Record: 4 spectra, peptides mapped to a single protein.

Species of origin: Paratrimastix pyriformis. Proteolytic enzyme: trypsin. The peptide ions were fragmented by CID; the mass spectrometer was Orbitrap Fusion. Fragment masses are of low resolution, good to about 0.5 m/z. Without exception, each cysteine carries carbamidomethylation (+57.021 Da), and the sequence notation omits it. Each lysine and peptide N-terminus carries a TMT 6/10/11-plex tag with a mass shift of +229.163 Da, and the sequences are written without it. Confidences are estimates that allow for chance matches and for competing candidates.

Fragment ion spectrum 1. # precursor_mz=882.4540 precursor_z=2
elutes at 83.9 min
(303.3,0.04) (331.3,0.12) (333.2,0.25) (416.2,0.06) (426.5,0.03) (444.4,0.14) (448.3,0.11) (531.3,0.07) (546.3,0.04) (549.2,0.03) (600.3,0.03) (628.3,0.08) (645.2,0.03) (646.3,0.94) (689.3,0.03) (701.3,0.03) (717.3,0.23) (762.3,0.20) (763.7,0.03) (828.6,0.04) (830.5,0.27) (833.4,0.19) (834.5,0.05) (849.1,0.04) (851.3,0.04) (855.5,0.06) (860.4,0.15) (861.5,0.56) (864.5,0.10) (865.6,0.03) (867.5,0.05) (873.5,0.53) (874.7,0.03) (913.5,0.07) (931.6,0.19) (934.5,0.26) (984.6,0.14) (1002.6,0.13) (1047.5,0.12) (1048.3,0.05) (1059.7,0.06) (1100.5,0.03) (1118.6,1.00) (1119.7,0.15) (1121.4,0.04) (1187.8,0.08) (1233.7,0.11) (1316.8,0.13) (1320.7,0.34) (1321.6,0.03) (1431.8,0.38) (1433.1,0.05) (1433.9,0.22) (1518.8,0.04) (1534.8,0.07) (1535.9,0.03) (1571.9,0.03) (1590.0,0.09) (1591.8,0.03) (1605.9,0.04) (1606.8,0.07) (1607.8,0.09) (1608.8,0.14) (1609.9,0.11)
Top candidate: TISDALTAGQEDSAR
Confidence: very strong
Other possibilities: none
Fragment assignments:
- 333.2: y3
- 448.3: y4
- 762.3: y7
- 833.4: y8
- 934.5: y9
- 1047.5: y10
- 1118.6: y11
- 1233.7: y12
- 1320.7: y13
- 1433.9: y14
- 331.3: b1
- 444.4: b2
- 531.3: b3
- 646.3: b4
- 830.5: b6
- 931.6: b7
- 1002.6: b8
- 1059.7: b9
- 1187.8: b10
- 1316.8: b11
- 1431.8: b12
- 1518.8: b13
- 1590.0: b14
- 1100.5: y11-H2O
- 426.5: b2-H2O
- 628.3: b4-H2O
- 913.5: b7-H2O
- 984.6: b8-H2O
- 1571.9: b14-H2O
- 303.3: a1
- 416.2: a2
- 717.3: b5 or y14 2+
- 873.5: precursor-H2O 2+
- 834.5: y8 iso1
- 1048.3: y10 iso1
- 1119.7: y11 iso1
- 1321.6: y13 iso1

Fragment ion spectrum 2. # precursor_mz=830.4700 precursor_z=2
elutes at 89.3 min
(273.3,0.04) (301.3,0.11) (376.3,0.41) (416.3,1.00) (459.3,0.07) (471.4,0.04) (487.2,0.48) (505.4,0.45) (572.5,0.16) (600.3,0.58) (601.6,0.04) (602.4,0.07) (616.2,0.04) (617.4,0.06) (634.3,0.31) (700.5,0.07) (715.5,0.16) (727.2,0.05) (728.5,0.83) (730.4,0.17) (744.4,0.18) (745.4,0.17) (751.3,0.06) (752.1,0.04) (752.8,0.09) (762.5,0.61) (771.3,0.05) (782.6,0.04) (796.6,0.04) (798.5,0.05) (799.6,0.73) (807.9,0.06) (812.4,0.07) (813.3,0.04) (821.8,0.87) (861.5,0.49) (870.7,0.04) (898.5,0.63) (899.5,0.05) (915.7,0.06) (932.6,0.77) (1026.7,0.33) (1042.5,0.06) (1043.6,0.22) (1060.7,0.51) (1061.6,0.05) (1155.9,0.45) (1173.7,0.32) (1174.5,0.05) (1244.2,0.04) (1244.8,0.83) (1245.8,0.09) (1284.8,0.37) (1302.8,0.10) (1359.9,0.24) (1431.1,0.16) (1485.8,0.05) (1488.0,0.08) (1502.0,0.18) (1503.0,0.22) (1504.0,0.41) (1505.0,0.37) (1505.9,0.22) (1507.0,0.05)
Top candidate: ADALQAVQEEK
Confidence: very strong
Other possibilities: none
Fragment assignments:
- 376.3: y1
- 505.4: y2
- 634.3: y3
- 762.5: y4
- 861.5: y5
- 932.6: y6
- 1060.7: y7
- 1173.7: y8
- 1244.8: y9
- 1359.9: y10
- 301.3: b1
- 416.3: b2
- 487.2: b3
- 600.3: b4
- 728.5: b5
- 799.6: b6
- 898.5: b7
- 1026.7: b8
- 1155.9: b9
- 1284.8: b10
- 617.4: y3-NH3
- 744.4: y4-H2O
- 915.7: y6-NH3
- 1042.5: y7-H2O
- 1043.6: y7-NH3
- 782.6: b6-NH3
- 273.3: a1
- 459.3: a3
- 572.5: a4
- 700.5: a5
- 870.7: a7
- 821.8: precursor-H2O 2+
- 899.5: b7 iso1
- 1061.6: y7 iso1
- 1245.8: y9 iso1

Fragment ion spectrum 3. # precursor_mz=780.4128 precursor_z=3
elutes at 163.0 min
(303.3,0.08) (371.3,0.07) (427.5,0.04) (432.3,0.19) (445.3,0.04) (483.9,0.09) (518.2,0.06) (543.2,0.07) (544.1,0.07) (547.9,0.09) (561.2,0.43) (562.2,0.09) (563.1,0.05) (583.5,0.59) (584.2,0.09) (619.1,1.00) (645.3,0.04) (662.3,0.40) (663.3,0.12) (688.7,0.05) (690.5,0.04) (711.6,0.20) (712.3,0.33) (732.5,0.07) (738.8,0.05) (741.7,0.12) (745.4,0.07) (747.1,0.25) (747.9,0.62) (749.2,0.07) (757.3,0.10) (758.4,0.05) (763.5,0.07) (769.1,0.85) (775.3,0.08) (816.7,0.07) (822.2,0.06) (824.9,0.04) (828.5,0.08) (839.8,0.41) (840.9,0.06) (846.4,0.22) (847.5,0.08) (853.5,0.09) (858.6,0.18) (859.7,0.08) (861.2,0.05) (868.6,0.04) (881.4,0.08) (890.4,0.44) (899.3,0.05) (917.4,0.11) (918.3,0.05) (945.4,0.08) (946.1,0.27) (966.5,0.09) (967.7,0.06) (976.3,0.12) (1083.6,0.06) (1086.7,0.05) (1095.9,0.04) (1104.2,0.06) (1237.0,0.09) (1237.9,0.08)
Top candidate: NTPPDVLQAAWAALTEEQR
Confidence: very strong
Other possibilities: none
Fragment assignments:
- 303.3: y2
- 432.3: y3
- 561.2: y4
- 662.3: y5
- 775.3: y6
- 846.4: y7
- 917.4: y8
- 445.3: b2
- 853.5: b6
- 966.5: b7
- 483.9: b7 2+
- 547.9: b8 2+
- 583.5: b9 2+
- 619.1: b10 2+
- 712.3: b11 2+
- 747.9: b12 2+
- 839.8: b14 2+
- 890.4: b15 2+
- 645.3: y5-NH3
- 562.2: y4 iso1
- 663.3: y5 iso1
- 847.5: y7 iso1
- 918.3: y8 iso1
- 967.7: b7 iso1

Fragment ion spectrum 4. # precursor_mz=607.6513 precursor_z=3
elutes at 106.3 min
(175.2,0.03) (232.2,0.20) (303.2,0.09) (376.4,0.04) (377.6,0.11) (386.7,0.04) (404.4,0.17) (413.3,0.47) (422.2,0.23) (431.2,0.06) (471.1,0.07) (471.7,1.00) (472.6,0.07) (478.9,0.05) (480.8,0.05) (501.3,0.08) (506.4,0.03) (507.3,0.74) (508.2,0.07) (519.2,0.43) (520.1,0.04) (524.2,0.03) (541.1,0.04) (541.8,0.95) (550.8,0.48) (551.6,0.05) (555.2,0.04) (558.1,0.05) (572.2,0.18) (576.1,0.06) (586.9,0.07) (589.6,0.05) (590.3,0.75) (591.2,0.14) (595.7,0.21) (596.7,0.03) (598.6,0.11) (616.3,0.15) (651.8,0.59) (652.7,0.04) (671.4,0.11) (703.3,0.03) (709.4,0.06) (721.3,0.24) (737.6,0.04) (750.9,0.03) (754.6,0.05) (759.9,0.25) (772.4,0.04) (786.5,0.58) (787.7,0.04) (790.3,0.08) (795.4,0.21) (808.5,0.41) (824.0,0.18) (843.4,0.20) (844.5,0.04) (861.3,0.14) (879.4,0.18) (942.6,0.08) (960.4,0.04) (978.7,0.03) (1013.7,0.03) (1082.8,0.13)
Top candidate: EQAITAVASMADTAGR
Confidence: very strong
Other possibilities: none
Fragment assignments:
- 175.2: y1
- 232.2: y2
- 303.2: y3
- 519.2: y5
- 590.3: y6
- 721.3: y7
- 808.5: y8
- 879.4: y9
- 671.4: b4
- 772.4: b5
- 843.4: b6
- 422.2: b6 2+
- 942.6: b7
- 471.7: b7 2+
- 1013.7: b8
- 507.3: b8 2+
- 550.8: b9 2+
- 616.3: b10 2+
- 651.8: b11 2+
- 709.4: b12 2+
- 759.9: b13 2+
- 795.4: b14 2+
- 824.0: b15 2+
- 501.3: y5-H2O
- 572.2: y6-H2O
- 703.3: y7-H2O
- 790.3: y8-H2O
- 861.3: y9-H2O
- 431.2: y9-H2O 2+
- 960.4: y10-H2O
- 541.8: b9-H2O 2+
- 750.9: b13-H2O 2+
- 786.5: b14-H2O 2+
- 404.4: y4 or y8 2+
- 520.1: y5 iso1
- 591.2: y6 iso1
- 844.5: b6 iso1

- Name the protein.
  Ran-binding protein 6 (PAPYR_8082, A0ABQ8UEQ8).

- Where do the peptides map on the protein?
  ADALQAVQEEK (156-166), TISDALTAGQEDSAR (288-302), EQAITAVASMADTAGR (616-631), NTPPDVLQAAWAALTEEQR (1176-1194).

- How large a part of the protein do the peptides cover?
  61 of 1201 amino acid residues (5%).